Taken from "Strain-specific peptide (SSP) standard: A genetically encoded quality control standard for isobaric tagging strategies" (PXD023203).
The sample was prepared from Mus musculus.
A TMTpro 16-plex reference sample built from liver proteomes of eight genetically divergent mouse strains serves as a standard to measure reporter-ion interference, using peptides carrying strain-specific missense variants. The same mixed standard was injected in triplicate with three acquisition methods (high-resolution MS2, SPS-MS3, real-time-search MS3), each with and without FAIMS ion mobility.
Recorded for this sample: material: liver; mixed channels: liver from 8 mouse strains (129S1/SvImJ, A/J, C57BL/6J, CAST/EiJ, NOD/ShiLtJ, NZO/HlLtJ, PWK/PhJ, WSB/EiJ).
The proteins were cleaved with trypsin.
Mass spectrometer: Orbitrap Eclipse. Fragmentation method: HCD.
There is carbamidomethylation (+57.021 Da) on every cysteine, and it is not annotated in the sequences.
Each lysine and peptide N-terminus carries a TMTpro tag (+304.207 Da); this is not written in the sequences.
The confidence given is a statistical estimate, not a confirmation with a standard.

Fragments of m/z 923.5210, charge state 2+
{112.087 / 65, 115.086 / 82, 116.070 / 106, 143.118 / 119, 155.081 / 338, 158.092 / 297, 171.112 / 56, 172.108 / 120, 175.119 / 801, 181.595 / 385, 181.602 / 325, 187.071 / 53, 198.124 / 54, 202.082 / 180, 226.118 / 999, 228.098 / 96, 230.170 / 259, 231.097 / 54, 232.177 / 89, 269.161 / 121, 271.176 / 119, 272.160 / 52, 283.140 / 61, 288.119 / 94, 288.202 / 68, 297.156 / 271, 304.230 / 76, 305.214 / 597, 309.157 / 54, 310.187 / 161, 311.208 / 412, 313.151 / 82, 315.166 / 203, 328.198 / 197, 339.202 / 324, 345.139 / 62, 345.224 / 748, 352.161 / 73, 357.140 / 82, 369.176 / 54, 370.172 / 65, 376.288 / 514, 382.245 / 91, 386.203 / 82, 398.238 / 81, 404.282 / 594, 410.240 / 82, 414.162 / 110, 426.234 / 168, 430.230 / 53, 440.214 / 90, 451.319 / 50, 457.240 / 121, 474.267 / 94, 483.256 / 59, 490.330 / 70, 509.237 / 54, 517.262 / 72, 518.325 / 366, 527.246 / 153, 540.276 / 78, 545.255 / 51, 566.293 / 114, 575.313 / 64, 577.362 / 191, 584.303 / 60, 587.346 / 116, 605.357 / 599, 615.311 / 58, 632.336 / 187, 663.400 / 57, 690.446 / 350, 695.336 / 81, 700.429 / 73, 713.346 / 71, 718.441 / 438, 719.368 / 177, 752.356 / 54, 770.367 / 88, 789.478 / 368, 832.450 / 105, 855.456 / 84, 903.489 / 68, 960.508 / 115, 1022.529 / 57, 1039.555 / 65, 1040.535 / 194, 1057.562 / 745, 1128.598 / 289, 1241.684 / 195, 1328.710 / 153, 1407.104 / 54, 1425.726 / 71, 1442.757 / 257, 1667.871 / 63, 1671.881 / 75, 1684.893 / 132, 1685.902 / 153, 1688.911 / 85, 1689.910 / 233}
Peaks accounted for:
| m/z | ion |
|---|---|
| 175.119 | y1 |
| 288.202 | y2 |
| 345.224 | y3 |
| 474.267 | y4 |
| 575.313 | y5 |
| 632.336 | y6 |
| 719.368 | y7 |
| 832.450 | y8 |
| 903.489 | y9 |
| 960.508 | y10 |
| 1057.562 | y11 |
| 1128.598 | y12 |
| 1241.684 | y13 |
| 1328.710 | y14 |
| 1442.757 | y15 |
| 404.282 | b1 |
| 518.325 | b2 |
| 605.357 | b3 |
| 718.441 | b4 |
| 789.478 | b5 |
| 158.092 | y1-NH3 |
| 271.176 | y2-NH3 |
| 328.198 | y3-NH3 |
| 457.240 | y4-NH3 |
| 615.311 | y6-NH3 |
| 1039.555 | y11-H2O |
| 1040.535 | y11-NH3 |
| 1425.726 | y15-NH3 |
| 587.346 | b3-H2O |
| 700.429 | b4-H2O |
| 376.288 | a1 |
| 490.330 | a2 |
| 577.362 | a3 |
| 690.446 | a4 |
| 143.118 | internal-GL-CO |
| 155.081 | internal-PG |
| 171.112 | internal-GL |
| 187.071 | internal-EG |
| 202.082 | internal-NS |
| 226.118 | internal-APG |
| 231.097 | internal-TE |
| 272.160 | internal-SLA |
| 288.119 | internal-GTE |
| 297.156 | internal-APGA |
| 315.166 | internal-NSL |
| 339.202 | internal-LAPG |
| 345.139 | internal-GTEG |
| 386.203 | internal-NSLA |
| 426.234 | internal-PGAIS |
| 483.256 | internal-PGAISG |
| 112.087 | immonium R-NH3 |
| 305.214 | tag ion |
Proposed peptide: VNSLAPGAISGTEGLR
Certainty: firm
Elemental formula: C73[13C]7H137N21[15N]2O26; Monoisotopic mass: 1845.0281 Da; Matched intensity: 71%; Backbone bonds with an ion: 15 of 15; Stretches of unproven order: none